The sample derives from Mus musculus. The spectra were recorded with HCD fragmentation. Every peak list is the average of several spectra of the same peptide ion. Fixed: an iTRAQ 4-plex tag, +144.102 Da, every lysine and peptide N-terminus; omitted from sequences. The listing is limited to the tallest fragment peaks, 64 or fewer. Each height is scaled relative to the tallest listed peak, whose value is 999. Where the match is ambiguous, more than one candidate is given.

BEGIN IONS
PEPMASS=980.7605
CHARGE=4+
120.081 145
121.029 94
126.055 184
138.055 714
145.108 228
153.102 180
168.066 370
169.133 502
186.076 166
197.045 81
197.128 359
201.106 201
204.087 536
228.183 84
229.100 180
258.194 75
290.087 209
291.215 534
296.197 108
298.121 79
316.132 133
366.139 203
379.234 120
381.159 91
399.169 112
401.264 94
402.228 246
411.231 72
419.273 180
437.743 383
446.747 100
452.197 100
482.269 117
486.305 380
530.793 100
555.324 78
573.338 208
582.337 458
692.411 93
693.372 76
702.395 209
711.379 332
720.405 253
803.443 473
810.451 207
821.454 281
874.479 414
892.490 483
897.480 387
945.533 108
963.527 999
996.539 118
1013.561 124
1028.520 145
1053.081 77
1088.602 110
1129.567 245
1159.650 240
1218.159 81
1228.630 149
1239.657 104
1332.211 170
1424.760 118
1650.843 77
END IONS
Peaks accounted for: 291.22 y1 +K, 419.27 y2 +Q, 582.34 y3 +Y, 711.38 y4 +E, 810.45 y5 +V, 897.48 y6 +S, 1028.52 y7 +M, 1129.57 y8 +T, 1228.63 y9 +V, 1424.76 y11 +PV, 1650.84 y13 +PE, 258.19 b1 +I, 486.31 b3 +LD, 573.34 b4 +S, 720.41 b5 +F, 821.45 b6 +T, 892.49 b7 +A, 963.53 b8 +A, 1159.65 b10 +PV, 401.26 y2-H2O, 693.37 y4-H2O, 996.54 y15-H3PO4 2+, 1053.08 y16-H3PO4 2+, 1088.60 y17-H3PO4 2+, 1218.16 y20-H3PO4 2+, 1332.21 y22-H3PO4 2+, 555.32 b4-H2O, 702.40 b5-H2O, 803.44 b6-H2O, 874.48 b7-H2O, 692.41 a5, 169.13 internal PV-CO, 197.13 internal PV, 201.11 internal PM-CO, 229.10 internal PM, 296.20 internal PVV, 298.12 internal PMS-H2O, 316.13 internal PMS, 120.08 immonium F, 145.11 cleaved tag
Best candidate: ILDSFTAAPVPMSTAALKS[+79.9663]PEPVVTMSVEYQK
Confidence: good, 95%
PTMs: phosphorylation on S19; Elemental formula: C165[13C]9H284N38[15N]3O54PS2; Monoisotopic mass: 3919.0129 Da; Cleavages seen: 19 of 31; Protein: Protein SON (Son, Q9QX47); Residues: 238-269; Organism: Mus musculus; Stretches of unproven order: L2-D3, P9-V10, P11-S19, P20-E21, P22-V23